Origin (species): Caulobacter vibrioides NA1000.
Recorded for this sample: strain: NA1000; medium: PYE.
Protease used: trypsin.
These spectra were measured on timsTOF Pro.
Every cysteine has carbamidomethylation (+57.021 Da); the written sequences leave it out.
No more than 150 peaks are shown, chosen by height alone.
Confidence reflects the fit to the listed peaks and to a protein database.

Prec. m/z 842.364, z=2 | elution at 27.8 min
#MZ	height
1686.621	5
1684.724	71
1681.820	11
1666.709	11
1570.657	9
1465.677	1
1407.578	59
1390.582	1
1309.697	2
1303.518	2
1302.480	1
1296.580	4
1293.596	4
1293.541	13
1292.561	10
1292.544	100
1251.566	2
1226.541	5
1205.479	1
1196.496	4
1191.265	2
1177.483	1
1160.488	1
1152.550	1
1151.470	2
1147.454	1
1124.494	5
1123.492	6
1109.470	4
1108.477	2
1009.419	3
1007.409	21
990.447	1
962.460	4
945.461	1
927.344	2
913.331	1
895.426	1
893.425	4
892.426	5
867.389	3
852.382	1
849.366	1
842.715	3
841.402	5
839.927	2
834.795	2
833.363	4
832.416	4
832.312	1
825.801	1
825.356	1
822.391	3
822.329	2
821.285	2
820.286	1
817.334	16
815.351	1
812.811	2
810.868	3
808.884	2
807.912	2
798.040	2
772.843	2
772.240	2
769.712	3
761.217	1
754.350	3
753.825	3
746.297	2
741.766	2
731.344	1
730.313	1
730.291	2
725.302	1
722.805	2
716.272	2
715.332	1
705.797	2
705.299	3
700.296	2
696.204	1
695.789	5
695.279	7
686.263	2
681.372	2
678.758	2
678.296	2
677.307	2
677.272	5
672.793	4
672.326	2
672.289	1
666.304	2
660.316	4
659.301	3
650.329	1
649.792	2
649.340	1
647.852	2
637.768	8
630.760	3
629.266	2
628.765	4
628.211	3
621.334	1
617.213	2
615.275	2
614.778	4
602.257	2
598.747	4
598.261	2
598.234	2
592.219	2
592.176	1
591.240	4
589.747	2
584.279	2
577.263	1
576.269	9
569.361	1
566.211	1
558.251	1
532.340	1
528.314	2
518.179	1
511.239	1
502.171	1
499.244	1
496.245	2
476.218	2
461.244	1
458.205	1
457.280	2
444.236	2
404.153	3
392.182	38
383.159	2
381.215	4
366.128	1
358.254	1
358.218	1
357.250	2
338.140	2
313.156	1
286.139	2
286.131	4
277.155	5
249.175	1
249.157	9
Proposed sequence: LYDPSTW(kyn)SM(ox)SDYAK
Assignment confidence: 0.90
Chemical formula: C74H106N16O27S
Bond coverage: 10 of 13
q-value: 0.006
Protein match: Flagellar hook protein FlgE (flgE, P35806)
Protein's organism: Caulobacter vibrioides
Ions assigned: 381.215 y3 +YAK | 496.245 y4 +D | 730.313 y6 +M(ox)S | 817.334 y7 +S | 1007.409 y8 +W(kyn) | 1108.477 y9 +T | 598.261 y10(2+) +S | 1292.544 y11 +P | 1407.578 y12 +D | 1570.657 y13 +Y | 277.155 b2 +LY | 392.182 b3 +D | 576.269 b5 +PS | 677.307 b6 +T | 867.389 b7 +W(kyn) | 1303.518 b11 | 1177.483 y10-H2O | 589.747 y10-NH3(2+) | 637.768 y11-H2O(2+) | 695.279 y12-H2O(2+) | 695.789 y12-NH3(2+) | 558.251 b5-H2O | 659.301 b6-H2O | 849.366 b7-H2O | 1124.494 b10-CH4SO | 249.157 a2 | 833.363 parent-H2O(2+) | 286.139 int PST | 366.128 int SDY | 476.218 int PSTW(kyn) | 1293.541 y11+i